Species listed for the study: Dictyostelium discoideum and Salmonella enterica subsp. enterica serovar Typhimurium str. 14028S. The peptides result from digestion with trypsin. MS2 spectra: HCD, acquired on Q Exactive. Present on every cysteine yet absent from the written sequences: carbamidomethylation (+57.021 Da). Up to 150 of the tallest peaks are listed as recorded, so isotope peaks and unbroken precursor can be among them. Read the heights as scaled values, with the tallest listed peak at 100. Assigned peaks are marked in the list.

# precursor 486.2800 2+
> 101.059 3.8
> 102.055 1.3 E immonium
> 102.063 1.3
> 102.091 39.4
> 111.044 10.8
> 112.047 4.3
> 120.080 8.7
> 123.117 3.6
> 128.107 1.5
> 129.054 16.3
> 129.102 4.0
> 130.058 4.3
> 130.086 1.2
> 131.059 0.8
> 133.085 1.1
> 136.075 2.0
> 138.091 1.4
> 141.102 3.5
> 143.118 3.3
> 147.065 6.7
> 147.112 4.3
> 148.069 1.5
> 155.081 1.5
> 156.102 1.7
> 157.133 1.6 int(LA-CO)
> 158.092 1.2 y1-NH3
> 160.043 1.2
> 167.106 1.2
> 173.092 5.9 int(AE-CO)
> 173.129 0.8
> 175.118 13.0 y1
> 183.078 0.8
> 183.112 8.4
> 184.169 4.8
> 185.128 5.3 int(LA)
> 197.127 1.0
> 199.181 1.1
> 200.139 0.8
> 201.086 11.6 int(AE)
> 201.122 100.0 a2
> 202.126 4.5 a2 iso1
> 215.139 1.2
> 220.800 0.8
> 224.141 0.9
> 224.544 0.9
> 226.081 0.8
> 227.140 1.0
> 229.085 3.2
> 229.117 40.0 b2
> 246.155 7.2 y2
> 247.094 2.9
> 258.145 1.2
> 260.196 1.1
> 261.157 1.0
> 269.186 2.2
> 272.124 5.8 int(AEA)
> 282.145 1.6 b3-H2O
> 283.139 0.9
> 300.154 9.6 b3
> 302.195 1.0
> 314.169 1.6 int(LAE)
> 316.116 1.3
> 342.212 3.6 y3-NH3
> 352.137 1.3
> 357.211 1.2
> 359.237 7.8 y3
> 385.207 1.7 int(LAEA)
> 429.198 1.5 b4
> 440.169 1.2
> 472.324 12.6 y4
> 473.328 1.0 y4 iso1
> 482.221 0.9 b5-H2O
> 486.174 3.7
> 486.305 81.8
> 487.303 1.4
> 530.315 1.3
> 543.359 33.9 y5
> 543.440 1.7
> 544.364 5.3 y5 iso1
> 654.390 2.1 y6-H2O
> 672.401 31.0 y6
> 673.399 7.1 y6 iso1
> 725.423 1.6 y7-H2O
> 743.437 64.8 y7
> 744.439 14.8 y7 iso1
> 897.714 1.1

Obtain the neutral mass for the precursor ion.
From (m/z − 1.00728) × 2 we get 970.545 Da.

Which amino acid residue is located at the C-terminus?
Arginine (R).

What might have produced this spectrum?
DLAEALIAR (prob. 0.99)